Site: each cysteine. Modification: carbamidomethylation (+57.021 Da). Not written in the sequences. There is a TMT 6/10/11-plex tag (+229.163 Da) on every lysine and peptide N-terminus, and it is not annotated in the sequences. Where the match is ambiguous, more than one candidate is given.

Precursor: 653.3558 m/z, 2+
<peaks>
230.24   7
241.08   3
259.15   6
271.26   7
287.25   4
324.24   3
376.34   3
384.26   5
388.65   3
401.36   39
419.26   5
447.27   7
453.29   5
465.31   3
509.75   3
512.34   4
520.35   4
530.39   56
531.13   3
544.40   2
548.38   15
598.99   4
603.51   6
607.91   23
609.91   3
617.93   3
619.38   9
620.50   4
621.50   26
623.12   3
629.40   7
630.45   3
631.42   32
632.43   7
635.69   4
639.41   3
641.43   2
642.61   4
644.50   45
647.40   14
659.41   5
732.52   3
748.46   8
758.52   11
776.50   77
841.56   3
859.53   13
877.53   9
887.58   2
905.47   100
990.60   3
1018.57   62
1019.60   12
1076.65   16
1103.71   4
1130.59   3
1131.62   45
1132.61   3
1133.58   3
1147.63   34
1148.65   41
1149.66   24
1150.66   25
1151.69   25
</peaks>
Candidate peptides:
* GCTVEELLR (99%)
Modified residues: only the fixed ones | Calculated mass: 1304.6961 Da | Precursor mass error: +0.7 ppm | Bonds covered: 8 of 8 | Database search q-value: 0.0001 | Protein match: RAS guanyl-releasing protein 2 (RASGRP2, Q7LDG7) | Protein positions: 10-18 | Protein's organism: Homo sapiens
Peak assignments: 271.26 = y2-NH3, 287.25 = b1, 384.26 = y3-NH3, 401.36 = y3, 419.26 = a2, 447.27 = b2, 512.34 = y4-H2O, 520.35 = a3, 530.39 = y4, 548.38 = b3, 619.38 = a4, 629.40 = b4-H2O, 630.45 = b4-H2O iso1, 641.43 = y5-H2O, 644.50 = prec-H2O²⁺, 647.40 = b4, 659.41 = y5, 748.46 = a5, 758.52 = y6, 776.50 = b5, 841.56 = y7-H2O, 859.53 = y7, 877.53 = a6, 887.58 = b6-H2O, 905.47 = b6, 990.60 = a7, 1018.57 = b7, 1019.60 = y8, 1131.62 = b8, 1132.61 = b8 iso1

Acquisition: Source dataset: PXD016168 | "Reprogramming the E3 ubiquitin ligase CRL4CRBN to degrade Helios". This sample is of Homo sapiens origin. Recorded for this sample: run type: fraction series; strain: Jurkat; material: cells; health: T-cell acute lymphoblastic leukemia cell line; time: 4 hours; tmt channels: vehicle (DMSO) x3, ALV1 1 µM, ALV2 1 µM; fraction: 14. Peptides were produced with trypsin as the protease. MS instrument: Orbitrap Fusion Lumos | fragmentation: CID. Expect fragment mass errors of up to 0.5 m/z.